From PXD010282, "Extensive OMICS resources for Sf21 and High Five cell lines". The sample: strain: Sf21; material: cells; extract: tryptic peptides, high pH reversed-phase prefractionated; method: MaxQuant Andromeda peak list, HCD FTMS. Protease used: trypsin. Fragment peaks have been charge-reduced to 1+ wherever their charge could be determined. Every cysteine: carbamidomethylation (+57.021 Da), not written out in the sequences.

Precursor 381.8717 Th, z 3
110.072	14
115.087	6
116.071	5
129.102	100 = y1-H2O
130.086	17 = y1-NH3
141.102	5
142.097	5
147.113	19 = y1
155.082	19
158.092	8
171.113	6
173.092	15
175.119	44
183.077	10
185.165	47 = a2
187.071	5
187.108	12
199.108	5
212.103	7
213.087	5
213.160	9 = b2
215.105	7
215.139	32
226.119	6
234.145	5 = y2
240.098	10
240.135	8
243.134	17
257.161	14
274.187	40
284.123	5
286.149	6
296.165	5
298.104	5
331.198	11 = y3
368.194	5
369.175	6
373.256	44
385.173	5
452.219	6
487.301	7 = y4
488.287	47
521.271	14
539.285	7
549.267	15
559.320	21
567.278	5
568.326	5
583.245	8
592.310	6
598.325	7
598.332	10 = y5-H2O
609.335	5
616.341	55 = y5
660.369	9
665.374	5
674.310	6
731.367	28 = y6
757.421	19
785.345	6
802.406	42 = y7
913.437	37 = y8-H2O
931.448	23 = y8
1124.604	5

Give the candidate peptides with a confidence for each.
VLEADERPSK - 99%

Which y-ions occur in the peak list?
y1, y2, y3, y4, y5, y6, y7 and y8.